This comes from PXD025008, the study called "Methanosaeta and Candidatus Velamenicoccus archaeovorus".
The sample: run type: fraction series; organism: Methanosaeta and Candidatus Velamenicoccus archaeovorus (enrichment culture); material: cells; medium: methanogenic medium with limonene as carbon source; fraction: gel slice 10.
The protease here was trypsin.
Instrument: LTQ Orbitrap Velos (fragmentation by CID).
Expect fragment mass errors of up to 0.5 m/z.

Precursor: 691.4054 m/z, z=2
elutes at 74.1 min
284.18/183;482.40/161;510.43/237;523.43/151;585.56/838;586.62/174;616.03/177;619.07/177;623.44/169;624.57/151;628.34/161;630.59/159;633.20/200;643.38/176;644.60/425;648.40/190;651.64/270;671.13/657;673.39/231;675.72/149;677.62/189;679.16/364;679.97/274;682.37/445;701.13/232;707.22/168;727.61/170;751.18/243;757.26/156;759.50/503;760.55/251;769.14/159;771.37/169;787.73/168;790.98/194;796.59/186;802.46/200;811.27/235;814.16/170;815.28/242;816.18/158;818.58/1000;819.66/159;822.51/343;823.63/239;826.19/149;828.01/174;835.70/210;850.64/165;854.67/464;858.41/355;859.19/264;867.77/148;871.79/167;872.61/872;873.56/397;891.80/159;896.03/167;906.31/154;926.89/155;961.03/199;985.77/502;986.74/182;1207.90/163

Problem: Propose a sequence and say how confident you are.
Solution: PDALLIDIIKDR
Match confidence: confident

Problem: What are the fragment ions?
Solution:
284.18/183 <b3>;482.40/161 <a5>;510.43/237 <b5>;523.43/151 <?>;585.56/838 <y10^2>;586.62/174 <?>;616.03/177 <?>;619.07/177 <?>;623.44/169 <b6>;624.57/151 <?>;628.34/161 <?>;630.59/159 <?>;633.20/200 <?>;643.38/176 <?>;644.60/425 <y5>;648.40/190 <?>;651.64/270 <?>;671.13/657 <?>;673.39/231 <?>;675.72/149 <?>;677.62/189 <?>;679.16/364 <?>;679.97/274 <?>;682.37/445 <precursor-H2O^2>;701.13/232 <?>;707.22/168 <?>;727.61/170 <?>;751.18/243 <?>;757.26/156 <?>;759.50/503 <y6>;760.55/251 <y6 M+1>;769.14/159 <?>;771.37/169 <?>;787.73/168 <?>;790.98/194 <?>;796.59/186 <?>;802.46/200 <?>;811.27/235 <?>;814.16/170 <?>;815.28/242 <?>;816.18/158 <?>;818.58/1000 <?>;819.66/159 <?>;822.51/343 <?>;823.63/239 <?>;826.19/149 <?>;828.01/174 <?>;835.70/210 <?>;850.64/165 <?>;854.67/464 <?>;858.41/355 <?>;859.19/264 <?>;867.77/148 <?>;871.79/167 <?>;872.61/872 <y7>;873.56/397 <y7 M+1>;891.80/159 <?>;896.03/167 <?>;906.31/154 <?>;926.89/155 <?>;961.03/199 <?>;985.77/502 <y8>;986.74/182 <y8 M+1>;1207.90/163 <b11>

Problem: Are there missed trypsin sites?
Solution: 1: after K10.

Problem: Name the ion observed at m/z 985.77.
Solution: Peak at m/z 985.77, assigned y8: the last 8 residues (LIDIIKDR), charge 1+.

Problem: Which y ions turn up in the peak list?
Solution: y5, y6, y7, y8 and y10.